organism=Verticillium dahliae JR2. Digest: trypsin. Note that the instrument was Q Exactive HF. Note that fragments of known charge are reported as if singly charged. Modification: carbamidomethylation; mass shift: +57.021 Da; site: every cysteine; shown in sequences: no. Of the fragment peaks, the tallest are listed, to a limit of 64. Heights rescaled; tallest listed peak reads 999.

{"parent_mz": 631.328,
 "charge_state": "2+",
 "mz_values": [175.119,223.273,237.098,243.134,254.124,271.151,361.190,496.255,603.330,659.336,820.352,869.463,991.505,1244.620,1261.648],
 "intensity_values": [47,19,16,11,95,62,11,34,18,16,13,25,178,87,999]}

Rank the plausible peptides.
NRPGAYPLMSR, probability 99%

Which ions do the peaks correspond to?
175.12 -> y1 | 254.12 -> b2-17 | 271.15 -> b2 | 603.33 -> y5 | 869.46 -> b8 | 991.51 -> y9 | 1261.65 -> precursor

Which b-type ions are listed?
b2 and b8.

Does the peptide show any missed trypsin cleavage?
Count: 0.